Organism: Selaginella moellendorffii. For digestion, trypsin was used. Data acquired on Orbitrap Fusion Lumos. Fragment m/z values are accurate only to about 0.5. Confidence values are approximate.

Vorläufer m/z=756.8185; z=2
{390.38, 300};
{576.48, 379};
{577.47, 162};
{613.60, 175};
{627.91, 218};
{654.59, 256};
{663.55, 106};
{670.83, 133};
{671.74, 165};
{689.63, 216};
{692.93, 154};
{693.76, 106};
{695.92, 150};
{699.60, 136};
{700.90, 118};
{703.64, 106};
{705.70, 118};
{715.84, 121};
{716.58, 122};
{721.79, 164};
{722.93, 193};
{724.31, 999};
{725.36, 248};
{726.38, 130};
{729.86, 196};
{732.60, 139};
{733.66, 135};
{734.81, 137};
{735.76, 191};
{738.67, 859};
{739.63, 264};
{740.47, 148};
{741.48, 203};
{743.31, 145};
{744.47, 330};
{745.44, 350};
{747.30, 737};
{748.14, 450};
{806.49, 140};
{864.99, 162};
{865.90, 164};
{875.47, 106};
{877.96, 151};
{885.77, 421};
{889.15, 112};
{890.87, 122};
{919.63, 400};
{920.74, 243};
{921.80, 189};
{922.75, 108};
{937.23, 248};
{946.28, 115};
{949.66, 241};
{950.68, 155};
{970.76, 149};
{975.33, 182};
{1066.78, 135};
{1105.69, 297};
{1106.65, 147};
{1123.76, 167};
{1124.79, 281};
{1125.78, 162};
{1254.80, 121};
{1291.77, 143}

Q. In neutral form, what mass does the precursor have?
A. The neutral mass is 1511.622 Da, from (m/z − 1.00728) × 2.

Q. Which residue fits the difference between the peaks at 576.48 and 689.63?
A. The gap comes to 113.15. The residue that fits is leucine or isoleucine (L/I), residue mass 113.08.

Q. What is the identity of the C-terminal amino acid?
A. Lysine, i.e. K.

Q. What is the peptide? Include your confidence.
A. EETSM[+15.9949]DDLWWGK - firm, 99%

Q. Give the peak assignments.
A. 390.38 -> y3 | 576.48 -> y4 | 577.47 -> y4 iso1 | 627.91 -> y10++ | 689.63 -> y5 | 806.49 -> b7-H2O | 919.63 -> y7 | 920.74 -> y7 iso1 | 1254.80 -> y10